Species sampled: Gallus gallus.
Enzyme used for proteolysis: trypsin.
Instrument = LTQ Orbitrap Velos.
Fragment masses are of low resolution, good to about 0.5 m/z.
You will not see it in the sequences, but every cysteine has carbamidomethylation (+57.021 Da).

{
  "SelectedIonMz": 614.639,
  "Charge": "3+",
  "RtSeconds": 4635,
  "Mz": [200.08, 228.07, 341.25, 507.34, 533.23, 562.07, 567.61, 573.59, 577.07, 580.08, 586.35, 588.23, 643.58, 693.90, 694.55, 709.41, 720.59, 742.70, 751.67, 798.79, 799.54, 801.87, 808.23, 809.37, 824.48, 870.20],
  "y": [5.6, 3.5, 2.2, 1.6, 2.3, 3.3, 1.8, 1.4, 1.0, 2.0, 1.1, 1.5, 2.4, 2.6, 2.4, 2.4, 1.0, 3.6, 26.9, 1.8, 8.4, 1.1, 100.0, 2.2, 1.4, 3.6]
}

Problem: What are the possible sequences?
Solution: NIIDTYGKIDSDFQGR
Probability correct: 99%

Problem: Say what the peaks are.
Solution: {"808.23": "y14++", "751.67": "y13++", "228.07": "b2", "562.07": "y10++", "693.90": "y12++", "643.58": "y11++", "709.41": "y6", "341.25": "b3", "507.34": "y4"}

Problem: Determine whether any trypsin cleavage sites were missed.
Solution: Cleavage was missed after K8, for a total of 1.